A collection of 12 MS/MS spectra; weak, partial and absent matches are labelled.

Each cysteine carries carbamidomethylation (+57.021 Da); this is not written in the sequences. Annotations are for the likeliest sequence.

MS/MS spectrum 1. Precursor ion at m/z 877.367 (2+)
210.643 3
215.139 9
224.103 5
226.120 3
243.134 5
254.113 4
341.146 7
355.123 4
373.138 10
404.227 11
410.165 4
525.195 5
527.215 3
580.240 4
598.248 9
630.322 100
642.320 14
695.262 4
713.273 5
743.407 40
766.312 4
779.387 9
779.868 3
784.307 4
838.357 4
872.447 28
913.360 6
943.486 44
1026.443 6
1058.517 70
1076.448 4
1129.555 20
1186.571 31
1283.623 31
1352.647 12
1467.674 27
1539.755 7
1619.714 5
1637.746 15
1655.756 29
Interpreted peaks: 630.322 y6; 1058.517 y10; 943.486 y9; 743.407 y7; 1186.571 y12; 1283.623 y13; 872.447 y8; 1467.674 y15-98; 1129.555 y11; 642.320 y13^2; 1352.647 y14-98; 404.227 y4; 373.138 b4-98; 215.139 internal EL-28; 598.248 b7-98; 341.146 internal PGAD; 913.360 b10-98; 1026.443 b11-98; 243.134 internal EL; 713.273 b8-98; 784.307 b9-98; 226.120 internal PGA; 527.215 b6-98
What it could be:
* STDS[Phospho]PGADAELPESAAR, 0.98
Theoretical neutral mass: 1752.7204 Da; Protein match: Beta/gamma crystallin domain-containing protein 1 (CRYBG1, Q9Y4K1); Organism: Homo sapiens; Measured neutral mass: 1752.719 Da; Order not fixed by the main ion series: S1-S4, P12-E13, S14-R17

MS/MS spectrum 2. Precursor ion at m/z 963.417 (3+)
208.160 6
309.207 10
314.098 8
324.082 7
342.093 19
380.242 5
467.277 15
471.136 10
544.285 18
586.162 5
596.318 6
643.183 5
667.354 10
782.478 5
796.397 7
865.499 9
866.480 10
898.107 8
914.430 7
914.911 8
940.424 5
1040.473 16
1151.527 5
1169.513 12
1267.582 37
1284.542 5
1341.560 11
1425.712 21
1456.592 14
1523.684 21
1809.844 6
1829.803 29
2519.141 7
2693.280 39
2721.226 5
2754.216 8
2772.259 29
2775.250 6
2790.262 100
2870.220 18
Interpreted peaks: 1267.582 b12-98; 1425.712 y16-98; 1523.684 y16; 544.285 y6; 471.136 b4-18; 2519.141 y25-18; 2721.226 y27; 1284.542 b25-18^2
What it could be:
* S[Phospho]PSHSSSNRPFTPPTSTGGSKS[Phospho]PGSAGR, 0.20
* SPSHSSSNRPFT[Phospho]PPTSTGGSKS[Phospho]PGSAGR, 0.20
* something unlisted, 0.60
These differ only in where the modification sits.
Measured neutral mass: 2887.229 Da

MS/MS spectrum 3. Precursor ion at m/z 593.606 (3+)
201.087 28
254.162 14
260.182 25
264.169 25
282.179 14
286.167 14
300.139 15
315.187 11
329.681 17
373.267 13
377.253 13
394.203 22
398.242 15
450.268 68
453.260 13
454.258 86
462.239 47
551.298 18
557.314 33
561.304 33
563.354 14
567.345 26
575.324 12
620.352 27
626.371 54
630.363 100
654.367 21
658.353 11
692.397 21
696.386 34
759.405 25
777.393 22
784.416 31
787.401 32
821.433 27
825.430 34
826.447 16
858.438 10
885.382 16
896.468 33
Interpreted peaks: 462.239 y4; 777.393 b7-98; 551.298 b5-98; 398.242 y4-64; 254.162 b2; 575.324 y5
What it could be:
* RPLDS[Phospho]PEAEELPAM[Oxidation]K, 0.90
Theoretical neutral mass: 1777.7958 Da; Protein match: Transcription initiation factor TFIID subunit 3 (TAF3, Q5VWG9); Organism: Homo sapiens; Measured neutral mass: 1777.796 Da; Order not fixed by the main ion series: R1-P2, L3-E10, P12-K15

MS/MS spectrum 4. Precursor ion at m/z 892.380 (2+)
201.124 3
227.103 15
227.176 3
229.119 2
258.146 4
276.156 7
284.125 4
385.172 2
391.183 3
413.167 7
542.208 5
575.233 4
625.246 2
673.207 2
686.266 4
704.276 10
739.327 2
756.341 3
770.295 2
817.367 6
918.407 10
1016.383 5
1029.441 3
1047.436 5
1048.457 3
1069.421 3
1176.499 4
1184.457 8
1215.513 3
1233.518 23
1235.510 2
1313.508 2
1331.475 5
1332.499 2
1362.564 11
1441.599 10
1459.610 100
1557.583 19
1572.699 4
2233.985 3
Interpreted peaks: 1459.610 y13-98; 1233.518 y11-98; 1557.583 y13; 227.103 internal PE; 1362.564 y12-98; 918.407 y8-98; 704.276 y6-98; 276.156 y2; 413.167 internal PEGE; 817.367 y7-98; 542.208 internal PEGEE; 1016.383 y8; 284.125 internal PEG; 575.233 y5-98; 1572.699 y14-98; 258.146 y2-18; 1176.499 y10-98; 227.176 b2; 391.183 y3; 673.207 y5; 770.295 y13-18^2
What it could be:
* LLPEGEETLES[Phospho]DDEK, 0.99
Theoretical neutral mass: 1782.7448 Da; Protein match: UPF0690 protein C1orf52 (C1orf52, Q8N6N3); Organism: Homo sapiens; Measured neutral mass: 1782.745 Da; Order not fixed by the main ion series: P3-E7, T8-E10, S11-D12, E14-K15

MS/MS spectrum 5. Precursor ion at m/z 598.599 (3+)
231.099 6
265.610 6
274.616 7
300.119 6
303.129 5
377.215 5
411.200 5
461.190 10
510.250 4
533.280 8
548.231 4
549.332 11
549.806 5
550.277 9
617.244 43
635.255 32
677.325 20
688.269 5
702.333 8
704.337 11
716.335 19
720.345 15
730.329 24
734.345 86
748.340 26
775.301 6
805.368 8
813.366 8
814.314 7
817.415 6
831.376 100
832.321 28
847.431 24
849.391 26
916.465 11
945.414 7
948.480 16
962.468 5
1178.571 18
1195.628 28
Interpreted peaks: 831.376 b8-18; 734.345 y8-98; 617.244 b6-18; 635.255 b6; 832.321 y8; 849.391 b8; 748.340 b7; 730.329 b7-18; 847.431 y9-98; 677.325 y7-98; 948.480 y10-98; 720.345 a7; 461.190 b4; 274.616 b5^2; 814.314 y8-18; 945.414 y9; 265.610 b5-18^2; 775.301 y7; 231.099 b4^2; 962.468 b9; 688.269 y6; 377.215 y3; 510.250 b10^2
What it could be:
* HADHSSLTLGSGSS[Phospho]TTR, 0.55
* HADHSSLTLGSGS[Phospho]STTR, 0.35
These differ only in where the modification sits.
Protein match: E3 ubiquitin-protein ligase HUWE1 (HUWE1, Q7Z6Z7); Organism: Homo sapiens; Measured neutral mass: 1792.775 Da

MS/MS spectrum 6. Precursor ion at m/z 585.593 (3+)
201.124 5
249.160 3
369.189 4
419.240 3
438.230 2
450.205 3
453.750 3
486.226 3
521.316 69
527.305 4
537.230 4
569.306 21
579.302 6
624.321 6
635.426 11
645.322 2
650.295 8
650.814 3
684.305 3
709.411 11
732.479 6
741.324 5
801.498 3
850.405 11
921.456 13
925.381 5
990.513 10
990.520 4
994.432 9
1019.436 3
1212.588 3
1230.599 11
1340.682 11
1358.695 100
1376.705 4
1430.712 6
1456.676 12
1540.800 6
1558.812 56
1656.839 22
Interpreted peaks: 569.306 b5; 1456.676 y12-98; 850.405 b8-98; 709.411 y6-98; 201.124 b2; 527.305 y4
What it could be:
* SIPRDPS[Phospho]DLS[Phospho]HSRK, 0.85
* something unlisted, 0.15
Theoretical neutral mass: 1753.7550 Da; Protein match: Endonuclease/exonuclease/phosphatase family domain-containing protein 1 (EEPD1, Q7L9B9); Organism: Homo sapiens; Measured neutral mass: 1753.757 Da; Order not fixed by the main ion series: S1-I2, P3-D5, P6-S10, H11-K14

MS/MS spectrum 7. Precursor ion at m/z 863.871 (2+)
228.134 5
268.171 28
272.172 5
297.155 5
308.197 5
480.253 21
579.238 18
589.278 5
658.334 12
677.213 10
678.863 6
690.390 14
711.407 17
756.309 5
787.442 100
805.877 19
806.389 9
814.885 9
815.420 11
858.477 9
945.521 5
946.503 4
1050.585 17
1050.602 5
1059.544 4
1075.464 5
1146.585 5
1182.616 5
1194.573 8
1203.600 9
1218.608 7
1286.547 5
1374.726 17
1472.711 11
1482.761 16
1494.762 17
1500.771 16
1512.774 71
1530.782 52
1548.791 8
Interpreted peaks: 1050.585 y8; 711.407 y5; 1374.726 y12-98; 1472.711 y12; 814.885 precursor-98^2; 272.172 y2
What it could be:
* SS[Phospho]PASS[Phospho]PELPWRPR, 0.50
* S[Phospho]SPASS[Phospho]PELPWRPR, 0.20
* SS[Phospho]PAS[Phospho]SPELPWRPR, 0.10
* S[Phospho]SPAS[Phospho]SPELPWRPR, 0.05
* something unlisted, 0.15
These differ only in where the modification sits.
Protein match: Protein FAM53C (FAM53C, Q9NYF3); Organism: Homo sapiens; Measured neutral mass: 1725.727 Da

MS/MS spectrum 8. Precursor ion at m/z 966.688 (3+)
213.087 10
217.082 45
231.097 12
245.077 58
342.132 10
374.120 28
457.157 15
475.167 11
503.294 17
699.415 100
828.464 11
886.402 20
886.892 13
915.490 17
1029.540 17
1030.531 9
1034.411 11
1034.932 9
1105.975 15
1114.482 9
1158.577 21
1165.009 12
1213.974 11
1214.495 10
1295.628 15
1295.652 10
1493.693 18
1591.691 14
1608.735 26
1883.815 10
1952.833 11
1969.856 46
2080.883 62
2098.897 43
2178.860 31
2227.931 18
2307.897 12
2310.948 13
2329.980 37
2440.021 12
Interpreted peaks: 699.415 y6; 245.077 b2; 217.082 a2; 374.120 b3; 1608.735 y14-98; 1158.577 y10; 886.402 y15-98^2; 1493.693 y13-98; 503.294 y4; 1029.540 y9; 915.490 y8; 457.157 b4-18; 1295.628 y11; 231.097 internal ET; 828.464 y7; 475.167 b4; 1034.411 y17-98^2; 213.087 internal ET-18
What it could be:
* DEETEES[Phospho]EYDS[Phospho]EHENSEPVTNIR, 0.98
Theoretical neutral mass: 2897.0437 Da; Protein match: Pericentriolar material 1 protein (PCM1, Q15154); Organism: Homo sapiens; Measured neutral mass: 2897.042 Da; Order not fixed by the main ion series: D1-E2, E5-E12, P18-V19, T20-R23

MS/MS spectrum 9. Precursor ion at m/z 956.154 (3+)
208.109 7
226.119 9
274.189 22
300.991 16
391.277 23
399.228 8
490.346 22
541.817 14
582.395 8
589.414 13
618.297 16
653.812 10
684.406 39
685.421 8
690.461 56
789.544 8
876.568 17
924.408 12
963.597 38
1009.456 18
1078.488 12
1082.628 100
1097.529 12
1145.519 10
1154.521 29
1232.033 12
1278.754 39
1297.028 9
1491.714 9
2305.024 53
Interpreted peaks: 1082.628 y10; 1278.754 y12; 684.406 y6; 274.189 y2; 541.817 y10^2; 399.228 internal VPTT
What it could be:
* AIPTVNHSGTFS[Phospho]PQAPVPTTVPVVDVR, 0.40
* AIPTVNHS[Phospho]GTFSPQAPVPTTVPVVDVR, 0.05
* AIPT[Phospho]VNHSGTFSPQAPVPTTVPVVDVR, 0.05
* something unlisted, 0.50
These differ only in where the modification sits.
Measured neutral mass: 2865.440 Da

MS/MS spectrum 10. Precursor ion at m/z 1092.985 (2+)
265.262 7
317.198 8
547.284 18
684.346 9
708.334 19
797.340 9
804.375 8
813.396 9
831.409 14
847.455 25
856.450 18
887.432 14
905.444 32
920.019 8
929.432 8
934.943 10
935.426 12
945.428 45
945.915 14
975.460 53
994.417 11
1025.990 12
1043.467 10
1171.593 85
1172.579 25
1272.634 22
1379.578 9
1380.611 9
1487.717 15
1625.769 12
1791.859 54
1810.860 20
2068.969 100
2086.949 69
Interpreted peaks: 1171.593 y11; 975.460 y9; 1272.634 y12; 547.284 y5; 1487.717 y15; 831.409 y7; 813.396 y7-18; 684.346 y6; 317.198 y3
What it could be:
* S[Phospho]LGGESSGGTTPVGSFHTEAAR, 0.55
* SLGGESS[Phospho]GGTTPVGSFHTEAAR, 0.20
* SLGGES[Phospho]SGGTTPVGSFHTEAAR, 0.15
These differ only in where the modification sits.
Protein match: Rho guanine nucleotide exchange factor 11 (ARHGEF11, O15085); Organism: Homo sapiens; Measured neutral mass: 2183.955 Da

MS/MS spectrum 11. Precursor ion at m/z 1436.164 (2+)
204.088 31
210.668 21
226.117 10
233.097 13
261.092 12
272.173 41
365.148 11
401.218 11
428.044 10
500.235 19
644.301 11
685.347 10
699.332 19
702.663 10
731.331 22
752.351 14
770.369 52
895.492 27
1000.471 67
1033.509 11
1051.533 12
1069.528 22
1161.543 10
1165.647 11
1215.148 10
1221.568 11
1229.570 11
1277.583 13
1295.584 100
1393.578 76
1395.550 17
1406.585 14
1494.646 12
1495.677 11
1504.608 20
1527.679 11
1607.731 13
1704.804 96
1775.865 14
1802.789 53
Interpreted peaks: 1295.584 y13-98; 1704.804 y17-98; 1393.578 y13; 1000.471 y10; 1802.789 y17; 272.173 y2; 1069.528 b10; 731.331 y7; 1504.608 y14-17; 500.235 internal PLSSD; 1775.865 y18-98; 1277.583 y25-18^2; 1051.533 b10-18; 644.301 y6; 401.218 y3; 226.117 internal QP
What it could be:
* WIPLSSDAQAPLAQPES[Phospho]PTASAGDEPR, 0.90
Theoretical neutral mass: 2870.3124 Da; Protein match: OTU domain-containing protein 7B (OTUD7B, Q6GQQ9); Organism: Homo sapiens; Measured neutral mass: 2870.313 Da; Order not fixed by the main ion series: W1-A10, P11-Q14, P15-S17, P18-A20, A22-D24, P26-R27

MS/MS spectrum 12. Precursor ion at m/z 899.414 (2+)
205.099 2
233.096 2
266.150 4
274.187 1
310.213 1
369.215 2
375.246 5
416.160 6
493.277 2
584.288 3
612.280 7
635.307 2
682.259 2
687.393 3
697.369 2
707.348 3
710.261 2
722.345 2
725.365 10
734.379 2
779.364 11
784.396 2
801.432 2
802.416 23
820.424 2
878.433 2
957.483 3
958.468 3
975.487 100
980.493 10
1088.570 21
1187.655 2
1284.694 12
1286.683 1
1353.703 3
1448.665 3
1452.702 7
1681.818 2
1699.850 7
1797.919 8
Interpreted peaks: 975.487 y10; 1088.570 y11; 1284.694 y13; 779.364 y8; 725.365 b7-98; 612.280 b6-98; 416.160 b4-98; 958.468 y10-17; 1353.703 y14-98; 957.483 y10-18; 710.261 b6; 878.433 y9; 722.345 y7; 682.259 a6; 734.379 y15-98^2; 233.096 b2; 635.307 y6; 205.099 a2; 310.213 internal PVL
What it could be:
* MTNS[Phospho]PVLPVGSTTNGSR, 0.99
Theoretical neutral mass: 1796.8128 Da; Protein match: Zinc finger E-box-binding homeobox 1 (ZEB1, P37275); Organism: Homo sapiens; Measured neutral mass: 1796.813 Da; Order not fixed by the main ion series: M1-T2, N3-S4, P5-V6, T12-R17

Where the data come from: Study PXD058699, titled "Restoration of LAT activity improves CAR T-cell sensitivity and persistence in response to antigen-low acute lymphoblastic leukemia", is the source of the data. Organism(s): Homo sapiens. SDS/TCEP lysis, SP3 digestion with Lys-C/trypsin, TiO2 then Fe-NTA phosphopeptide enrichment, high-pH C18 fractionation into 12 concatenated fractions; SILAC (light/medium/heavy) analysed on Q Exactive HF-X. Digestion was done with trypsin. Acquisition was done on Q Exactive HF-X. The software merged each recognised isotope cluster into one peak at charge 1.